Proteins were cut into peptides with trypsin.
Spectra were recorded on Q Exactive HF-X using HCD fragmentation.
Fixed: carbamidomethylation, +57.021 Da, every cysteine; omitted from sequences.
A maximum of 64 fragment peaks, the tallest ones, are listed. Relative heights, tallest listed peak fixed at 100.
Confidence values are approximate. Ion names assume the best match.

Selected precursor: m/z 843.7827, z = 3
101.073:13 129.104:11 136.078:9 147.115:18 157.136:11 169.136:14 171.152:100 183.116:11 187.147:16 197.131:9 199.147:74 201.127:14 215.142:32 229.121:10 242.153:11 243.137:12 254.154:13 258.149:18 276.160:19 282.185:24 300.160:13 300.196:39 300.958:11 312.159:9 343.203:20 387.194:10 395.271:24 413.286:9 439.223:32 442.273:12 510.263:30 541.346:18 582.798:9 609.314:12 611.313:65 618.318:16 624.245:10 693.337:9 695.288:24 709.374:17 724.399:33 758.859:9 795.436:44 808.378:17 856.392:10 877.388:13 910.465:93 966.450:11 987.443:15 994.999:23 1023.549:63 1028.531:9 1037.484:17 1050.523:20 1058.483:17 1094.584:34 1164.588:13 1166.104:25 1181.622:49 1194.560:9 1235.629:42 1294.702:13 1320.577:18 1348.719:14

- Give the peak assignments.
  147.115: y1
276.160: y2
439.223: y3
510.263: y4
611.313: y5
724.399: y6
795.436: y7
910.465: y8
1023.549: y9
1094.584: y10
1181.622: y11
1294.702: y12
994.999: y18(2+)
1166.104: y21(2+)
199.147: b2
300.196: b3
413.286: b4
541.346: b5
1164.588: b10
582.798: b10(2+)
1235.629: b11
618.318: b11(2+)
1348.719: b12
129.104: y1-H2O
258.149: y2-H2O
1050.523: y19-NH3(2+)
282.185: b3-H2O
395.271: b4-H2O
609.314: b11-H2O(2+)
709.374: b13-H2O(2+)
171.152: a2
183.116: int(VT-H2O)
187.147: int(TL-CO)
197.131: int(TL-H2O)
201.127: int(VT)
215.142: int(TL)
229.121: int(LD)
242.153: int(LQ)
300.160: int(ALD)
343.203: int(TLQ)
387.194: int(SALD)
442.273: int(VTLQ)
695.288: int(PEHEMA)
101.073: Imm-Q
136.078: Imm-Y

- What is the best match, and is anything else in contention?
  VVTLQPEHEMALSALDAITAYEK 99%

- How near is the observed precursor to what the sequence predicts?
  Against the calculated m/z of 843.7684, the error is +17.0 ppm.

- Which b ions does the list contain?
  b2, b3, b4, b5, b10, b11 and b12.